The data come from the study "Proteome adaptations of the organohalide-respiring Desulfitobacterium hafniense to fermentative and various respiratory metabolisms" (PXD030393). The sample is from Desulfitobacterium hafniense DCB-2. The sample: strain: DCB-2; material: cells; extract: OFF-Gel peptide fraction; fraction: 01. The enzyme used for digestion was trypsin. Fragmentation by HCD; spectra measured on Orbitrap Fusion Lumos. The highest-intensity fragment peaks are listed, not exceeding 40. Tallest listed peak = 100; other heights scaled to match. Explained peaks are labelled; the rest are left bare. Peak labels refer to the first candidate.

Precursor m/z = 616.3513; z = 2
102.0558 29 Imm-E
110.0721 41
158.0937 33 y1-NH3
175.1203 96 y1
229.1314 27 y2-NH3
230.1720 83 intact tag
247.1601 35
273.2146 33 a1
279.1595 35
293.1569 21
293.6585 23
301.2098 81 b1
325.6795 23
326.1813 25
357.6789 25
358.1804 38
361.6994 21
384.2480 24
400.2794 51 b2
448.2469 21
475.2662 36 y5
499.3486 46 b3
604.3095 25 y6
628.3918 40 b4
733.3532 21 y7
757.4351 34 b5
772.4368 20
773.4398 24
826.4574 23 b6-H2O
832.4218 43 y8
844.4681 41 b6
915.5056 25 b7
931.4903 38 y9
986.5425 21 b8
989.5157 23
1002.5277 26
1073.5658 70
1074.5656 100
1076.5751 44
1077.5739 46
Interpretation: (+229.16)-AVVEESAAAR [very strong]
Modifications: a TMT 6/10/11-plex tag on the N-terminus
Molecular formula: C49[13C]4H91N14[15N]O18
Bond coverage: 9 of 9
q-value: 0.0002
Source protein: Flagellar biosynthesis protein FlhA (flhA, B8FTQ1)
Residues: 321-330
Measured neutral mass: 1230.688 Da
Stretches of unproven order: none